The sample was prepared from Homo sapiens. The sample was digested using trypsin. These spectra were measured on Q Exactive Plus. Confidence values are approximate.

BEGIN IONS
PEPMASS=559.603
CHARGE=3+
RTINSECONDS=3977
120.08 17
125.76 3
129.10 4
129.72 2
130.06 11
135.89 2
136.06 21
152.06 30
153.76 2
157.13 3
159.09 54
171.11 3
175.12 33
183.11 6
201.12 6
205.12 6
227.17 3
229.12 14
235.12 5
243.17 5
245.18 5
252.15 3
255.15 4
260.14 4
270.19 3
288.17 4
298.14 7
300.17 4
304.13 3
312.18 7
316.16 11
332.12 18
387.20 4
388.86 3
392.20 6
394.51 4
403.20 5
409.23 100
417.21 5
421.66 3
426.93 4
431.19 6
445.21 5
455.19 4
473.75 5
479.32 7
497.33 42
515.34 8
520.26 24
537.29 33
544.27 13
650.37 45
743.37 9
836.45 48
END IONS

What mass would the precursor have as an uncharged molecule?
1675.787 Da. Working: subtract the proton mass 1.00728 from the m/z, then multiply by 3.

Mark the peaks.
175.12 (y1 +R), 312.18 (y2 +H), 409.23 (y3 +P), 205.12 (y3^2), 537.29 (y4 +Q), 650.37 (y5 +L), 836.45 (y6 +W), 229.12 (b2 +LD), 392.20 (y3-17), 520.26 (y4-17), 298.14 (b3-98), 445.21 (b4-98), 544.27 (b5-98), 743.37 (b7-98), 201.12 (a2), 171.11 (int(VA)), 235.12 (int(PH)), 300.17 (int(WL)), 120.08 (imm F), 159.09 (imm W)

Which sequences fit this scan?
LDS[+79.9663]FVAQWLQPHR
Estimated confidence: 0.99

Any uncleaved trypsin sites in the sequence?
No missed sites.